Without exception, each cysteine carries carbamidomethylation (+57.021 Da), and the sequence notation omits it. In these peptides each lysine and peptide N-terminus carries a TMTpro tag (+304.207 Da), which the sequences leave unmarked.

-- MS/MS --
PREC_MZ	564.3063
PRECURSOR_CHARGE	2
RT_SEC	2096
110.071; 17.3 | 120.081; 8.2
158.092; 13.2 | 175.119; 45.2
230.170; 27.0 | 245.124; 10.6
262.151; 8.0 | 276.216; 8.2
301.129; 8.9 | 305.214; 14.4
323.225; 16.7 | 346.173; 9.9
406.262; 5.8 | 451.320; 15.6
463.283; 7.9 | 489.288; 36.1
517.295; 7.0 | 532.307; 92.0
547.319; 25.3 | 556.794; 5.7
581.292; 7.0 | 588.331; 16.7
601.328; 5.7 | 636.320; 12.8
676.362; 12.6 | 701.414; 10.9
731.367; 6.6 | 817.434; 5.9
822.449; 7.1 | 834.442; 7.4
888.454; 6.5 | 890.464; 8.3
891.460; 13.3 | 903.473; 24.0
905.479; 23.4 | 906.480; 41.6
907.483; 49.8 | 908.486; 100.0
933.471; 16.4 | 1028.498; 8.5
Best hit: M(ox)EALTSR 99%
Mods: oxidation on M1
Formula: C40[13C]7H83N11[15N]2O16S
Mass error: +0.3 ppm
Bonds covered: 4 of 6
Source protein: Prolyl 4-hydroxylase subunit alpha-2 (P4ha2, Q60716)
Position in protein: 67-73
Measured neutral mass: 1126.598 Da
Order not shown by the fragments: A3-T5
Interpreted peaks: 158.092 y(1)-NH3, 175.119 y(1), 245.124 y(2)-NH3, 262.151 y(2), 305.214 tag ion, 346.173 y(3)-NH3, 517.295 b(2)-CH4SO, 532.307 p-CH4SO^2, 547.319 y(5), 581.292 b(2), 588.331 b(3)-CH4SO, 676.362 y(6), 701.414 b(4)-CH4SO

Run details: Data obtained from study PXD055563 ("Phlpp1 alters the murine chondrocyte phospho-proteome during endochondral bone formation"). Sample from Mus musculus. The sample: material: chondrocytes; extract: total protein (unenriched); fraction: 06. Protein cleavage by trypsin. Analysis was carried out on Orbitrap Fusion Lumos.